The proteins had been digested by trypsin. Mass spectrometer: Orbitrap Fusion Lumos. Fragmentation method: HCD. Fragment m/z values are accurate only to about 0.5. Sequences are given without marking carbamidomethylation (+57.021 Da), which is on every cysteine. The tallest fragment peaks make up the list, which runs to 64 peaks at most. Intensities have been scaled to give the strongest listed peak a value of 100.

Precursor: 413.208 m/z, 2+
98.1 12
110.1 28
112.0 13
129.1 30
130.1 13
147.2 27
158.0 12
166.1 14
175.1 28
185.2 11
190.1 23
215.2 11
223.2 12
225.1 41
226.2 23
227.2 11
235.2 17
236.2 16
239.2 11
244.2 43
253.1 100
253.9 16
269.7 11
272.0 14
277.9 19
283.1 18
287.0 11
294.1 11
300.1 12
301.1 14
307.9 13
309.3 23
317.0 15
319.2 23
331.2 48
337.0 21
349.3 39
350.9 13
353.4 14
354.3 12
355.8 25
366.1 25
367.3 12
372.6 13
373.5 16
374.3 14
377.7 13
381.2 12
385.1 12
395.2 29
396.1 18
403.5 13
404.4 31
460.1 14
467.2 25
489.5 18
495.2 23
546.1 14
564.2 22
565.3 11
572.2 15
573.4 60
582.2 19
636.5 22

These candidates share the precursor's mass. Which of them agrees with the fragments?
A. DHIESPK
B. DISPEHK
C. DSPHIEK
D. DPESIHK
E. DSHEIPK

Result: A, DHIESPK. Matched b and y ions stand at 11 for A, 2 for B, 3 for C, 2 for D and 5 for E.

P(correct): 99%
Assignments: b2+ (253.1); y5+ (573.4); y3+ (331.2); y2+ (244.2); a2+ (225.1); parent-H2O++ (404.4); y1-H2O+ (129.1); imm(H) (110.1); y1+ (147.2); b4+ (495.2); b5+ (582.2)